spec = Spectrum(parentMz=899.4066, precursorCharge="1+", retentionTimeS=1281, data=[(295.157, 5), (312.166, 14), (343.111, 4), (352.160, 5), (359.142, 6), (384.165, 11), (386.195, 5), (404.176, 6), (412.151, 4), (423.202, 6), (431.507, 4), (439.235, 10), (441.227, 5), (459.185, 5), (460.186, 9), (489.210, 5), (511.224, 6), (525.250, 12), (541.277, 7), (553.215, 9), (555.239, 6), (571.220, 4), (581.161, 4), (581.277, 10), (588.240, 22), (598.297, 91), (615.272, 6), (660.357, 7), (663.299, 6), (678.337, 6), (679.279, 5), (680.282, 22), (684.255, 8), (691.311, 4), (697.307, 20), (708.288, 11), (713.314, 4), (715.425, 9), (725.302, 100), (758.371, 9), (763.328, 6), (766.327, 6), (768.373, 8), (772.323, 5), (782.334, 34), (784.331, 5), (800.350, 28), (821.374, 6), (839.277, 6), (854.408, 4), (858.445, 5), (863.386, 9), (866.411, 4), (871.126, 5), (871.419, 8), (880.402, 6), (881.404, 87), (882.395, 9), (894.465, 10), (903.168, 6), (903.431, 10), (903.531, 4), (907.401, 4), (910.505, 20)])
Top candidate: WDGTQHGV
Confidence: 0.99
Elemental formula: C39H54N12O13; Calculated mass: 898.3933 Da; Mass error: +6.7 ppm; Intensity explained: 55%; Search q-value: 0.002; From protein: Utrophin (UTRN, P46939); Location: 2317-2324; Measured neutral mass: 898.399 Da; Order not shown by the fragments: none
Annotation: 312.166 = y3 | 359.142 = b3 | 423.202 = y4-NH3 | 460.186 = b4 | 541.277 = y5 | 571.220 = b5-NH3 | 581.277 = y6-NH3 | 588.240 = b5 | 598.297 = y6 | 697.307 = a6 | 708.288 = b6-NH3 | 713.314 = y7 | 725.302 = b6 | 782.334 = b7 | 881.404 = precursor-H2O | 882.395 = precursor-NH3

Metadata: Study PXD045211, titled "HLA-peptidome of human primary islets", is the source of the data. Taxon: Homo sapiens. The sample: material: pancreatic islets; clinical group: non-diabetic donor; treatment: none (untreated); extract: HLA class I-bound peptides (W6/32 immunoprecipitation). Prep note: protease digestion skipped. MS used: timsTOF SCP.